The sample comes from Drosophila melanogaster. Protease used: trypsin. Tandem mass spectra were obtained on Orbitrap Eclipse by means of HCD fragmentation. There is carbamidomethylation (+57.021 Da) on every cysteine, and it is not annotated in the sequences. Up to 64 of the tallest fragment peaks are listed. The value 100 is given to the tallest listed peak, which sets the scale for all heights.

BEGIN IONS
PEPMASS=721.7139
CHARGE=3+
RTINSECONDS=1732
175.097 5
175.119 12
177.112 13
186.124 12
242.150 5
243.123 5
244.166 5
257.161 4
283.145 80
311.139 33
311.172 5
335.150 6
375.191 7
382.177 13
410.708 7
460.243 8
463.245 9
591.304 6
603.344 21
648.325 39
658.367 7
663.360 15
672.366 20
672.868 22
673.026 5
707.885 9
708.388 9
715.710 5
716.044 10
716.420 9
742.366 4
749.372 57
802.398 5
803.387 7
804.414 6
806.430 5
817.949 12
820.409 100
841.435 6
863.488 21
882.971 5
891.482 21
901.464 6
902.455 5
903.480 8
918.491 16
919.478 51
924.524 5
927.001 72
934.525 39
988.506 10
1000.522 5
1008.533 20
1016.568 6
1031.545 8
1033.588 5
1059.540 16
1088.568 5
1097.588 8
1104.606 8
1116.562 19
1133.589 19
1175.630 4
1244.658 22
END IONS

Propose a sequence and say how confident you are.
FYAFGRVFAGKVATGQKCR, probability 99%

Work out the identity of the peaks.
175.119 -> y_1 | 186.124 -> int(GK) | 257.161 -> int(QK) | 283.145 -> a_2 | 311.139 -> b_2 | 335.150 -> y_2 | 375.191 -> y_6++ | 382.177 -> b_3 | 410.708 -> y_7++ | 460.243 -> y_8++ | 463.245 -> y_3 | 591.304 -> y_4 | 648.325 -> y_5 | 663.360 -> b_12-H2O++ | 672.366 -> b_12++ | 672.868 -> b_12++ isotope | 707.885 -> b_13++ | 708.388 -> b_13++ isotope | 715.710 -> precursor-H2O+++ | 716.044 -> precursor-NH3+++ | 742.366 -> b_6 | 749.372 -> y_6 | 802.398 -> y_7-H2O | 803.387 -> y_7-NH3 | 817.949 -> y_15++ | 820.409 -> y_7 | 841.435 -> b_7 | 882.971 -> y_16-NH3++ | 891.482 -> y_16++ | 901.464 -> y_8-H2O | 902.455 -> y_8-NH3 | 918.491 -> y_17-NH3++ | 919.478 -> y_8 | 927.001 -> y_17++ | 988.506 -> b_8 | 1008.533 -> y_18++ | 1031.545 -> a_9 | 1059.540 -> b_9 | 1088.568 -> a_10 | 1116.562 -> b_10 | 1175.630 -> y_11 | 1244.658 -> b_11

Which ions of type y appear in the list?
y1, y2, y3, y4, y5, y6, y7, y8, y11, y15, y16, y17 and y18.